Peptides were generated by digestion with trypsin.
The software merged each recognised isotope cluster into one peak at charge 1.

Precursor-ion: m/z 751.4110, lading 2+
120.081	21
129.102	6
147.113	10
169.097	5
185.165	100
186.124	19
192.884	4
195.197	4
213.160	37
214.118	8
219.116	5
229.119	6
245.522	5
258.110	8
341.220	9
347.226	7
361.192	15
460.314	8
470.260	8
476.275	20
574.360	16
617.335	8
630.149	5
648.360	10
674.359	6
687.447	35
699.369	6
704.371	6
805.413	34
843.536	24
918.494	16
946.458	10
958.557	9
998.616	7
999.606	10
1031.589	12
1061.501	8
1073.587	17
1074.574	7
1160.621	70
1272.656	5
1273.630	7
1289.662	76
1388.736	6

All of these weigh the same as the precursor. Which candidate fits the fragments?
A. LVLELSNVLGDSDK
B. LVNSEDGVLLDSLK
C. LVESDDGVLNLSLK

Choice C (LVESDDGVLNLSLK). Totals of matched b and y ions: 4 for A, 5 for B and 12 for C.

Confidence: 99%
Peak assignments: 147.113: y1, 347.226: y3, 460.314: y4, 574.360: y5, 687.447: y6, 843.536: y8, 958.557: y9, 1073.587: y10, 1160.621: y11, 1289.662: y12, 1388.736: y13, 213.160: b2, 129.102: y1-H2O, 185.165: a2, 229.119: internal VE, 341.220: internal LNL